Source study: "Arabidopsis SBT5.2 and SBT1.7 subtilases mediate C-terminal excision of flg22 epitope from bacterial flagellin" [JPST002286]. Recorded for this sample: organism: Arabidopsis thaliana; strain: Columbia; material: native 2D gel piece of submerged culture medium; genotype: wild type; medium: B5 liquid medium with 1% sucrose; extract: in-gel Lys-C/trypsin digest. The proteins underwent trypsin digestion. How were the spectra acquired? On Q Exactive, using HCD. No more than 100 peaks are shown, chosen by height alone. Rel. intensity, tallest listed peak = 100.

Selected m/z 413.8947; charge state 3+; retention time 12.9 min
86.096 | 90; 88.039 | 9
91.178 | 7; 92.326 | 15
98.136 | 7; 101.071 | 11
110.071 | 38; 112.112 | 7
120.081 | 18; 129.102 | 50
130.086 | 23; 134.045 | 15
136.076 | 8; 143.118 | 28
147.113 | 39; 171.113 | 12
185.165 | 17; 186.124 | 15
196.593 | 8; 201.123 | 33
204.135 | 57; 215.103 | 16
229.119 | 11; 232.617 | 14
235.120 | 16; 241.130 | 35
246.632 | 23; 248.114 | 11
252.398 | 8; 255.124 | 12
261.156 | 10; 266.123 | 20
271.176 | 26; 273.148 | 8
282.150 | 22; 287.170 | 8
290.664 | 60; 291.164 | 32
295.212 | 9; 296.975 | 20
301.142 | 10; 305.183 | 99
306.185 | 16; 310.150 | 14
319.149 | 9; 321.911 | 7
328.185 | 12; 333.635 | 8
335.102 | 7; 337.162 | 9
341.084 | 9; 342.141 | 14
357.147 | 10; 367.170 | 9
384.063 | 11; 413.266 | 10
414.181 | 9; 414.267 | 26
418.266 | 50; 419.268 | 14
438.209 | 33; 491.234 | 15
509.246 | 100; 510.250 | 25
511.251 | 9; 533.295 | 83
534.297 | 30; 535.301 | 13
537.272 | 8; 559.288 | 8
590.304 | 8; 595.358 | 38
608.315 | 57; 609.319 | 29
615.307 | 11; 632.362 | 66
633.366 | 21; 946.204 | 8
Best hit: ATHQAVVDITGK
Confidence: 99%
Chemical formula: C53H90N16O18
Theoretical neutral mass: 1238.6619 Da
Share of listed intensity explained: 66%
Backbone bonds with an ion: 9 of 11
Stretches of unproven order: A1-H3
Peak labels:
- 509.246: b5+
- 305.183: y3+
- 86.096: L/I immonium
- 533.295: y5+
- 632.362: y6+
- 608.315: b6+
- 204.135: y2+
- 129.102: y1-H2O+
- 418.266: y4+
- 147.113: y1+
- 110.071: H immonium
- 438.209: b4+
- 201.123: y4-NH3++
- 534.297: y5+ 13C
- 609.319: b6+ 13C
- 143.118: internal AV-CO
- 510.250: b5+ 13C
- 130.086: y1-NH3+
- 633.366: y6+ 13C
- 266.123: internal HQ
- 306.185: y3+ 13C
- 215.103: internal VD
- 186.124: y2-H2O+
- 491.234: b5-H2O+
- 310.150: b3+
- 419.268: y4+ 13C
- 535.301: y5+ 13C2
- 171.113: internal AV
- 255.124: b5++
- 328.185: internal VDI
- 229.119: internal DI
- 101.071: Q immonium
- 511.251: b5+ 13C2
- 337.162: internal HQA
- 367.170: internal THQ
- 88.039: D immonium
- 590.304: b6-H2O+
- 287.170: y3-H2O+